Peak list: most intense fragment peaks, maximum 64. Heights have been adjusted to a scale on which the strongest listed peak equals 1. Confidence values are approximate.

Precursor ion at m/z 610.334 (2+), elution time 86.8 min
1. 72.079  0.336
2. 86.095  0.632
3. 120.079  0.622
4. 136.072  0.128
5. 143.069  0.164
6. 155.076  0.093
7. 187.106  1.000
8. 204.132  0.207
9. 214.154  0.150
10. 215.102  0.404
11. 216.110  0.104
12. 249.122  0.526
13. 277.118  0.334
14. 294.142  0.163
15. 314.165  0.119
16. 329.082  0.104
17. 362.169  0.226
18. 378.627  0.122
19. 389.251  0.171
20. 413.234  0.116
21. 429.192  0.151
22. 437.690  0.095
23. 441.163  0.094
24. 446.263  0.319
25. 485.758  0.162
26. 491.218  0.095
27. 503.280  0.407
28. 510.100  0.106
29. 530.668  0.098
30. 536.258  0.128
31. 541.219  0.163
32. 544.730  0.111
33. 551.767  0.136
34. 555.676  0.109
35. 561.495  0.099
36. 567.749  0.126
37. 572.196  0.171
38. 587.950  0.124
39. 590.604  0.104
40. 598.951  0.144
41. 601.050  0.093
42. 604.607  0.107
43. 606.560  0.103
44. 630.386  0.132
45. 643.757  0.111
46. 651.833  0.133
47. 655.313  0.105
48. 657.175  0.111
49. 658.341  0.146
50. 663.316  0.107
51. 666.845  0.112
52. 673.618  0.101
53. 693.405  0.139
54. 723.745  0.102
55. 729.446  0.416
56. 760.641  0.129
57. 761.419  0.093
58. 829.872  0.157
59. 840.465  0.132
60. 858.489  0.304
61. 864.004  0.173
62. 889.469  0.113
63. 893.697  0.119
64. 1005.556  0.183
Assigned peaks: {"187.106": "a2", "86.095": "L/I immonium", "120.079": "F immonium", "249.122": "FE-28 internal", "729.446": "y7", "503.280": "y9^2+", "215.102": "b2", "72.079": "V immonium", "277.118": "FE internal", "446.263": "y4", "858.489": "y8", "362.169": "b3", "204.132": "y2", "1005.556": "y9", "630.386": "y6", "491.218": "b4"}
Candidate: DVFEVAIELGK
Probability correct: 99%
PTMs: none; Intensity explained: 51%; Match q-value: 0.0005; From protein: Diadenylate cyclase (dacZ, I3R5F0)

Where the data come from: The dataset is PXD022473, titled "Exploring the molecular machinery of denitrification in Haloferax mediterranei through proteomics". The specimen is from Haloferax mediterranei ATCC 33500. Conditions of this sample: strain: R-4 (ATCC 33500); material: membrane fraction (detergent micelles); genotype: wild type; treatment: anaerobic with 50 mM nitrate (denitrifying); time: 6 days anaerobic incubation; medium: 20% salt water with 0.5% yeast extract; extract: Triton X-100 solubilised membrane proteins; method: reversed-phase peptide LC, positive ESI QTOF, Auto MS/MS. Enzyme: trypsin. The data were collected using CID fragmentation.